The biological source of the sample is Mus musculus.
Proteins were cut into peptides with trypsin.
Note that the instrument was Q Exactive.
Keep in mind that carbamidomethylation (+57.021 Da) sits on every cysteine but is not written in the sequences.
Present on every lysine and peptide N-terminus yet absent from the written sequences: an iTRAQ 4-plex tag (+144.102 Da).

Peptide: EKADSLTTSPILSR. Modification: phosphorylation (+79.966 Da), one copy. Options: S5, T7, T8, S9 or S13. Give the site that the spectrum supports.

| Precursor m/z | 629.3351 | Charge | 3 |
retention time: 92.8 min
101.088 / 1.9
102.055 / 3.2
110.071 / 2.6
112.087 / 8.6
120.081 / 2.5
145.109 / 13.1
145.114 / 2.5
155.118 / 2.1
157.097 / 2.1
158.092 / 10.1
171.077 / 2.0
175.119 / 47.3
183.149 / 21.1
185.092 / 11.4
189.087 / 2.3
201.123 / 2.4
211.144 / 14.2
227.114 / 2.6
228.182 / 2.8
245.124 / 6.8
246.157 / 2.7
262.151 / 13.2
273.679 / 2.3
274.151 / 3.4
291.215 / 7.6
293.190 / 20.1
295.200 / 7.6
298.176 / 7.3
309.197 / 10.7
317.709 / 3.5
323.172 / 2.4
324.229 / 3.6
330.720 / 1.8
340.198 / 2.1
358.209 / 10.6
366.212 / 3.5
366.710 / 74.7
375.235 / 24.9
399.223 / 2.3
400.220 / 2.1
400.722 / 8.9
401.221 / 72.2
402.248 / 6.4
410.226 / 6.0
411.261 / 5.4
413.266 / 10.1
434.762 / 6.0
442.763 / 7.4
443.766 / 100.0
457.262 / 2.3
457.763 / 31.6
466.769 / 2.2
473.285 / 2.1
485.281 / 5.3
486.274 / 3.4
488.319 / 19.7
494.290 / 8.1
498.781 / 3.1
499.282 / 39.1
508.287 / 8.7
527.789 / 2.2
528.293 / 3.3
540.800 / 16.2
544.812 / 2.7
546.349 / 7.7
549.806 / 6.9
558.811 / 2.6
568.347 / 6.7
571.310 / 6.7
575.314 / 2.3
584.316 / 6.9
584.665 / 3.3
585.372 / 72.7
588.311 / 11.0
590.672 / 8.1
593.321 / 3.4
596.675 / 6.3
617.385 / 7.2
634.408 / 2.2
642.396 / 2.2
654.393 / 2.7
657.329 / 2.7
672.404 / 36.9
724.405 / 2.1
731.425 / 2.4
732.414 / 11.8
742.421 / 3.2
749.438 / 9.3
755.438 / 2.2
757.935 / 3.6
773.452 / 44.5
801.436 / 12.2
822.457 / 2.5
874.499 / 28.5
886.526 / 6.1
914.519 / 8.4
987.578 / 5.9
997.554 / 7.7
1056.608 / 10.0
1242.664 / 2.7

The evidence from y9++ at 494.290, y8+ at 874.499 and y9+ at 987.578 fits S5 and not T7. Take y9++ at 494.290, y7+ at 773.452 and y8+ at 874.499: this evidence fits S5 and not T8. ion(s): y6+ at 672.404, y7+ at 773.452 and y8+ at 874.499 | fits: S5 | does not fit: S9. The site of modification is S5; the peptide is EKADS(+79.97)LTTSPILSR.

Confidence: near certain, 99%
Ion assignments: [(102.055, "Imm-E"), (112.087, "Imm-R-NH3"), (145.109, "cleaved tag"), (157.097, "internal-SP-CO"), (158.092, "y1-NH3+"), (171.077, "internal-TS-H2O"), (175.119, "y1+"), (183.149, "internal-PI-CO"), (185.092, "internal-SP"), (189.087, "internal-TS"), (201.123, "internal-LS"), (211.144, "internal-PI"), (245.124, "y2-NH3+"), (246.157, "a1+"), (262.151, "y2+"), (273.679, "b2++"), (274.151, "b1+"), (293.190, "y5++"), (298.176, "internal-SPI"), (309.197, "b3++"), (324.229, "internal-PIL"), (358.209, "y3-NH3+"), (366.710, "b4++"), (375.235, "y3+"), (399.223, "internal-TSPI"), (401.221, "b5-H3PO4++"), (411.261, "internal-SPIL"), (457.763, "b6-H3PO4++"), (488.319, "y4+"), (494.290, "y9++"), (508.287, "b7-H3PO4++"), (546.349, "b2+"), (558.811, "b8-H3PO4++"), (568.347, "y5-NH3+"), (585.372, "y5+"), (596.675, "p-H3PO4+++"), (617.385, "b3+"), (654.393, "y6-H2O+"), (672.404, "y6+"), (732.414, "b4+"), (755.438, "y7-H2O+"), (757.935, "y13-H3PO4++"), (773.452, "y7+"), (801.436, "b5-H3PO4+"), (874.499, "y8+"), (914.519, "b6-H3PO4+"), (987.578, "y9+"), (1056.608, "y10-H3PO4+"), (1242.664, "y12-H3PO4+")]